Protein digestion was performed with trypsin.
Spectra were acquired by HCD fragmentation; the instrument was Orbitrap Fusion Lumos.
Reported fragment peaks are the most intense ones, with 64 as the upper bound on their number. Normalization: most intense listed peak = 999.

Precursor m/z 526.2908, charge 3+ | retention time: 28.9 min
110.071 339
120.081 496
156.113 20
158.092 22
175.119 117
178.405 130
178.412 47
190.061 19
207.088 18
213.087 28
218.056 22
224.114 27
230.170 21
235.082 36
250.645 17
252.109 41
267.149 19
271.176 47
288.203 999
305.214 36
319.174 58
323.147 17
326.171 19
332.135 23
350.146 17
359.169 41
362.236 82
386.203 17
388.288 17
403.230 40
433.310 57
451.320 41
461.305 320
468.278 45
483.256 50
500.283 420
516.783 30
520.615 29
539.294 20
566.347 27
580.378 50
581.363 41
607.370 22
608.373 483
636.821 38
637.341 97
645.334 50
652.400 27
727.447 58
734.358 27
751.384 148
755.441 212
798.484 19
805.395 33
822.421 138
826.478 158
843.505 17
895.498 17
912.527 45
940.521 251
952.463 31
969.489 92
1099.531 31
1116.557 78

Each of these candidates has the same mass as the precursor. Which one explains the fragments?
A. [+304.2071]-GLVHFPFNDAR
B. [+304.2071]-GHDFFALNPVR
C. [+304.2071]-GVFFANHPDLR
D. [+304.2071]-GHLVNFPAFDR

[+304.2071]-GVFFANHPDLR, candidate C.

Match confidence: very high
Annotation:
ion	m/z
y1 +R	175.119
y2 +L	288.203
y3 +D	403.230
y4 +P	500.283
y4++	250.645
y5 +H	637.341
y5++	319.174
y6 +N	751.384
y7 +A	822.421
y8 +F	969.489
y9 +F	1116.557
b1 +[+304.2071]-G	362.236
b2 +V	461.305
b3 +F	608.373
b4 +F	755.441
b5 +A	826.478
b6 +N	940.521
b7++ +H	539.294
b9++ +PD	645.334
y1-NH3	158.092
y2-NH3	271.176
y3-NH3	386.203
y4-NH3	483.256
y6-NH3	734.358
y7-NH3	805.395
y8-NH3	952.463
y9-NH3	1099.531
b9-NH3++	636.821
a2	433.310
a3	580.378
a4	727.447
a5	798.484
a6	912.527
precursor-NH3+++	520.615
internal PD	213.087
internal NH-CO	224.114
internal NH	252.109
internal ANH	323.147
internal PDL	326.171
internal HPD	350.146
H immonium	110.071
F immonium	120.081
cleaved tag	305.214